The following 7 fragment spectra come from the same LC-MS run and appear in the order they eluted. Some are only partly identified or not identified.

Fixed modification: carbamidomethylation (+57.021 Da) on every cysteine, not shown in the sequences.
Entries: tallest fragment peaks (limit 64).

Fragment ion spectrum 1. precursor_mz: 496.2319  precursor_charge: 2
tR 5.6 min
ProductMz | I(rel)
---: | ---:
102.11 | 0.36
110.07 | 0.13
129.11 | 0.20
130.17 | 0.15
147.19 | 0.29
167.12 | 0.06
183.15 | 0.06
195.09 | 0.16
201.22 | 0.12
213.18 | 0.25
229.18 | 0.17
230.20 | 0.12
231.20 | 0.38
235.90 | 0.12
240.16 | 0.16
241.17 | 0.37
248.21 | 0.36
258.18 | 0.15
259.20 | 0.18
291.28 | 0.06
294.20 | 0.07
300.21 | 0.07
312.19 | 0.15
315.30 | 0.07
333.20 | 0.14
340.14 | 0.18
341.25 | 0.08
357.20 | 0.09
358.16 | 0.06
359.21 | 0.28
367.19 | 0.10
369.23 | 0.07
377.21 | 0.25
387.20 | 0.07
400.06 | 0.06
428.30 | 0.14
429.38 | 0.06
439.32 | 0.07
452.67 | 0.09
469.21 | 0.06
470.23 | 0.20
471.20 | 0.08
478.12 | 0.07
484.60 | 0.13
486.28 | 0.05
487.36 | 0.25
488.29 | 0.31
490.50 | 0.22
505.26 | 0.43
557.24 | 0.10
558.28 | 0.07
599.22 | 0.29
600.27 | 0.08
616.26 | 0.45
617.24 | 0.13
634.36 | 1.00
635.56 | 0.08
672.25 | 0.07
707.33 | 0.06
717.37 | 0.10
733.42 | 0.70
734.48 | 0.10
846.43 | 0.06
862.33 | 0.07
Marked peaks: 147.19: y1, 248.21: y2, 377.21: y3, 505.26: y4, 634.36: y5, 733.42: y6, 367.19: y6^2, 862.33: y7, 259.20: b2, 129.11: y1-H2O, 359.21: y3-H2O, 241.17: b2-H2O, 340.14: b3-H2O, 469.21: b4-H2O, 102.11: a1, 231.20: a2, 635.56: y5 isotope, 734.48: y6 isotope
Top candidate: EEVEQETK
How sure: very strong, 99%
Other possibilities: none
Mods: none; Taxon: Homo sapiens; Order taken from the database: none

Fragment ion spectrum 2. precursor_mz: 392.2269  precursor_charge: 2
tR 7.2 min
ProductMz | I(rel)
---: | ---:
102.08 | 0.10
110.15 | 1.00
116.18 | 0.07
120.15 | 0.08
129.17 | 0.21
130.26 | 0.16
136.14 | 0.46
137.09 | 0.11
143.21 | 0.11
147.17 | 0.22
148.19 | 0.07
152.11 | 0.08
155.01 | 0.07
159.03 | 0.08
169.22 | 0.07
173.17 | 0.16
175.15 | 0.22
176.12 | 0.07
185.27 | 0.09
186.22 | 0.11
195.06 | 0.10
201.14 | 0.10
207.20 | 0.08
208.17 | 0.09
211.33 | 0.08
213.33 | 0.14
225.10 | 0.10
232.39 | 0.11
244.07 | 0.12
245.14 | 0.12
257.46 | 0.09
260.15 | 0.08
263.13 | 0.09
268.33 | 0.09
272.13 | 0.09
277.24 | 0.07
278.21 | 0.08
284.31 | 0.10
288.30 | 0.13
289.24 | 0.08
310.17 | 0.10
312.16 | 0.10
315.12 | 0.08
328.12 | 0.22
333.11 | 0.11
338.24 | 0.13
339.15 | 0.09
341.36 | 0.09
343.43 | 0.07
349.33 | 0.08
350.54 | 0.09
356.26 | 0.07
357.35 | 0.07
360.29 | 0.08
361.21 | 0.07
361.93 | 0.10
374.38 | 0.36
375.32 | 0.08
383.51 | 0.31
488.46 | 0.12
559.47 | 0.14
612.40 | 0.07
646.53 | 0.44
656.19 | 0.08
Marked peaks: 175.15: y1, 333.11: y3, 559.47: y5, 646.53: y6, 225.10: b2, 338.24: b3, 207.20: b2-H2O, 310.17: a3, 383.51: parent-H2O^2
Top candidate: HSLLSAR
How sure: very weak, 35%
Other possibilities: HSSALLR - very weak, 30%
Another sequence also explains some of the peaks.

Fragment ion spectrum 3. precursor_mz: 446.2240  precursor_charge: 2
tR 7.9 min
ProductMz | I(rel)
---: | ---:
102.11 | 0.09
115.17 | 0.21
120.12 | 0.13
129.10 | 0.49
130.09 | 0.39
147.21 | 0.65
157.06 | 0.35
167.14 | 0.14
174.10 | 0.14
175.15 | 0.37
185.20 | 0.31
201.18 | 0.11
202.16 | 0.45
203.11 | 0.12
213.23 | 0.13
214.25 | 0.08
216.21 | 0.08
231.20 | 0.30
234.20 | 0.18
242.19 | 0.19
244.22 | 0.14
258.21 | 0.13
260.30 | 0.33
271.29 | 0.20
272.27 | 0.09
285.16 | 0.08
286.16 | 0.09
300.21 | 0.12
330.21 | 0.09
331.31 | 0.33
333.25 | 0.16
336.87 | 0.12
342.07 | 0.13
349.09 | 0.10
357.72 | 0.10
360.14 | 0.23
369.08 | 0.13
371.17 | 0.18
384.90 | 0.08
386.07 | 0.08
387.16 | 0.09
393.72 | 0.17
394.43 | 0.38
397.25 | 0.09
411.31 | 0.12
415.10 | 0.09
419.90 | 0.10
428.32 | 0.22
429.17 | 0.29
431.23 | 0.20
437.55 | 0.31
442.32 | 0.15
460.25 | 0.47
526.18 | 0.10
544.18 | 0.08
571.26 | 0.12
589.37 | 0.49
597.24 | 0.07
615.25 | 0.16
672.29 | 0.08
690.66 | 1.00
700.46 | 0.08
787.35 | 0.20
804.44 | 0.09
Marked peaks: 147.21: y1, 260.30: y2, 331.31: y3, 460.25: y4, 589.37: y5, 804.44: y7, 202.16: b2, 129.10: y1-H2O, 442.32: y4-H2O, 672.29: y6-H2O, 185.20: b2-NH3, 285.16: b3-H2O, 286.16: b3-NH3, 615.25: b6-NH3, 174.10: a2, 437.55: parent-H2O^2
Top candidate: SNTEEALK
How sure: very strong, 99%
Other possibilities: none
Mods: none; Taxon: Homo sapiens; Order taken from the database: none

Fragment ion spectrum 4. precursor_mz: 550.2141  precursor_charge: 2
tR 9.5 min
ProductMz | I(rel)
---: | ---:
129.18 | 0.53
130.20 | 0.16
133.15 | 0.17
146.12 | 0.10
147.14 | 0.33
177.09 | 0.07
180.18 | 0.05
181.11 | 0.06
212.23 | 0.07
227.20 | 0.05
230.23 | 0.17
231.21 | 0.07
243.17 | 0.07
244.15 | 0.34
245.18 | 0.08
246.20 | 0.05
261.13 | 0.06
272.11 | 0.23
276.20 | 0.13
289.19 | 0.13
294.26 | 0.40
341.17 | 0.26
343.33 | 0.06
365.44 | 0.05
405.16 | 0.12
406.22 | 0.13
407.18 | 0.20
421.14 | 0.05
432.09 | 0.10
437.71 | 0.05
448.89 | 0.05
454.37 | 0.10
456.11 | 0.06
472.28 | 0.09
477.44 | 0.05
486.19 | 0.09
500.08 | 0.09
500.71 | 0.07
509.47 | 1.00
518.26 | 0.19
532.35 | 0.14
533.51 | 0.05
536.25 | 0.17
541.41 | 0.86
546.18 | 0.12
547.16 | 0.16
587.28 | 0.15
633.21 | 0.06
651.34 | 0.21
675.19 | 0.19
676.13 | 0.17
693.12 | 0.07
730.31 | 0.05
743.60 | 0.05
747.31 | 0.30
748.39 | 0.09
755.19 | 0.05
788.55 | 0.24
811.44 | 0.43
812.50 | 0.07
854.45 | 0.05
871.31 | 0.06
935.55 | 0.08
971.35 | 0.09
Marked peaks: 147.14: y1, 294.26: y2, 407.18: y3, 536.25: y4, 651.34: y5, 811.44: y6, 406.22: y6^2, 971.35: y7, 486.19: y7^2, 289.19: b2, 693.12: b5, 129.18: y1-H2O, 276.20: y2-H2O, 518.26: y4-H2O, 633.21: y5-H2O, 272.11: b2-NH3, 432.09: b3-NH3, 546.18: b4-H2O, 547.16: b4-NH3, 675.19: b5-H2O, 261.13: a2, 421.14: a3, 541.41: parent-H2O^2, 812.50: y6 isotope
Top candidate: QCCDEIM[+15.9949]K
How sure: very strong, 99%
Other possibilities: none
Mods: oxidation on M7; Taxon: Homo sapiens; Order taken from the database: none

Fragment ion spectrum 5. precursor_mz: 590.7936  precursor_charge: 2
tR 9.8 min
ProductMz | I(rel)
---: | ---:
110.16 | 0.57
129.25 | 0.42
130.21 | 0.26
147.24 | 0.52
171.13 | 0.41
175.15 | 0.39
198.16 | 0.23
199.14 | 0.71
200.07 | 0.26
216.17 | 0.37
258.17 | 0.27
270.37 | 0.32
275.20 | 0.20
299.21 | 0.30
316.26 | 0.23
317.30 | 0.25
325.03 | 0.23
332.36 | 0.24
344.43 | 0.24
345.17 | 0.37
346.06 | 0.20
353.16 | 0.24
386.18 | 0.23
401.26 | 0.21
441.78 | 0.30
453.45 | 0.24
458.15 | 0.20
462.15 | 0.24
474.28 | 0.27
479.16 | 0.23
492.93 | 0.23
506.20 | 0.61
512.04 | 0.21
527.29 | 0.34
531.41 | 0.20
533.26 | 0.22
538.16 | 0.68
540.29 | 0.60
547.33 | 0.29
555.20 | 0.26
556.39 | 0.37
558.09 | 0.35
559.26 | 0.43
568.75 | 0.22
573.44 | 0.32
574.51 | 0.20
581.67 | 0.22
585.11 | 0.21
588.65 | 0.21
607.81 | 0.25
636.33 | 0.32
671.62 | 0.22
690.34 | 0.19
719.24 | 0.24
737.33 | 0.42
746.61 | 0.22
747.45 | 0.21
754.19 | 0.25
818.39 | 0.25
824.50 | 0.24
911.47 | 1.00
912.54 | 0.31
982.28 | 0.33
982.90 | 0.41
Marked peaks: 175.15: y1, 462.15: y4, 636.33: y6, 737.33: y7, 824.50: y8, 911.47: y9, 982.28: y10, 540.29: y11^2, 199.14: b2, 719.24: b8, 527.29: b6-H2O, 171.13: a2, 270.37: b3 or y2-H2O, 531.41: y5-H2O or y11-H2O^2, 581.67: parent-H2O^2, 912.54: y9 isotope
Top candidate: TPASSTSSSSIR
How sure: very strong, 99%
Other possibilities: none
Mods: none; Taxon: Homo sapiens; Order taken from the database: S9-I11

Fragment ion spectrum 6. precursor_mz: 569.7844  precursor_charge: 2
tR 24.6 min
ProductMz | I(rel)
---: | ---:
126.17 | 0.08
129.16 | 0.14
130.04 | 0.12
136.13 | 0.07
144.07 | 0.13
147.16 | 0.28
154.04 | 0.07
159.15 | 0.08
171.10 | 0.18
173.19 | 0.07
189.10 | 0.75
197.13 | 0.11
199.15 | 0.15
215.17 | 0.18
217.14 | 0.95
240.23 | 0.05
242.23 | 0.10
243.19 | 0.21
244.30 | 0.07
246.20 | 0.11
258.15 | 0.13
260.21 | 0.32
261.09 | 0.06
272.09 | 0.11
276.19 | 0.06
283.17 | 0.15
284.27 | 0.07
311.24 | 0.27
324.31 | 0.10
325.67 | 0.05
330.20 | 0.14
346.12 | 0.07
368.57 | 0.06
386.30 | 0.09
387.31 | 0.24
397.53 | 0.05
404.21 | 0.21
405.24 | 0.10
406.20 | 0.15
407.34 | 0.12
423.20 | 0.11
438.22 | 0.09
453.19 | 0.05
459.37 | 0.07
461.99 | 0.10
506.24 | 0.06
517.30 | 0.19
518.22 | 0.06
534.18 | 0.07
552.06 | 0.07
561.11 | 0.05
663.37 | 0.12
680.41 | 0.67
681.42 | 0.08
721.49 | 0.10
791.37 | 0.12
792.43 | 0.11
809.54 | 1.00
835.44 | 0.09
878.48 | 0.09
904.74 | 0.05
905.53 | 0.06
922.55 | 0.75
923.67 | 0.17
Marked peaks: 147.16: y1, 276.19: y2, 404.21: y3, 517.30: y4, 680.41: y5, 809.54: y6, 922.55: y7, 461.99: y7^2, 217.14: b2, 330.20: b3, 459.37: b4, 129.16: y1-H2O, 258.15: y2-H2O, 663.37: y5-NH3, 905.53: y7-NH3, 199.15: b2-H2O, 189.10: a2, 835.44: a7, 136.13: imm Y, 518.22: y4 isotope, 681.42: y5 isotope, 923.67: y7 isotope
Top candidate: SEIEYLQEK
How sure: very strong, 99%
Other possibilities: none
Mods: none; Taxon: Homo sapiens; Order taken from the database: S1-E2

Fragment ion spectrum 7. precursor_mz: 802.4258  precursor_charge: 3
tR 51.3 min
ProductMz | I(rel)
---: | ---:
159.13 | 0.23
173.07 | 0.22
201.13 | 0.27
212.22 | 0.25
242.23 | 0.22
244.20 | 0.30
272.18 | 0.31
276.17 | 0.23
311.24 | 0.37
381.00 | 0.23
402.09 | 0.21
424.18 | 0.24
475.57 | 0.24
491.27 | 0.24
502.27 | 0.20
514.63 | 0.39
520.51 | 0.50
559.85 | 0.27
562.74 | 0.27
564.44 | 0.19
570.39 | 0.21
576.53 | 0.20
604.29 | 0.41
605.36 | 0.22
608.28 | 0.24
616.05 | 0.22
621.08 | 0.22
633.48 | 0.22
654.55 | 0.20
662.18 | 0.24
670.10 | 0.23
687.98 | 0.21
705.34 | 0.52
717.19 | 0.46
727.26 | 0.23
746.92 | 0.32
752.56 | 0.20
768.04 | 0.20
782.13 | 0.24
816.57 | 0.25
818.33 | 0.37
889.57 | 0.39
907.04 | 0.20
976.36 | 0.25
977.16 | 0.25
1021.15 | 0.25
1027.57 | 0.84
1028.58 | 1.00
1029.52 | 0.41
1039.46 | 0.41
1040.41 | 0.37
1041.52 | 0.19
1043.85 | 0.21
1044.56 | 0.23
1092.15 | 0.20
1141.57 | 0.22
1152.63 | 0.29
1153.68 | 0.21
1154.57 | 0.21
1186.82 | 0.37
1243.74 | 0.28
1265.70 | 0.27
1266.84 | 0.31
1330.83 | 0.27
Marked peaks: 276.17: y2, 491.27: y4, 604.29: y5, 717.19: y6, 816.57: y7, 1027.57: y9, 514.63: y9^2, 244.20: b2, 1039.46: b9, 520.51: b9^2, 1152.63: b10, 1265.70: b11, 633.48: b11^2, 1153.68: b10 isotope
Top candidate: ENISHNTQDILIPNVLLSQEK
How sure: very strong, 99%
Other possibilities: none
Mods: none; Taxon: Homo sapiens; Order taken from the database: E1-N2, I3-D9, P13-N14, S18-Q19, E20-K21

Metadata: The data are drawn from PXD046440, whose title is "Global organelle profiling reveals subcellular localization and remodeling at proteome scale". The study's record names Homo sapiens and Human coronavirus OC43. Conditions of this sample: strain: HEK293; material: cells. Digest: trypsin. Mass spectrometer Orbitrap Fusion Lumos, fragmentation HCD. Fragments were measured at unit resolution, so match them within 0.5 m/z.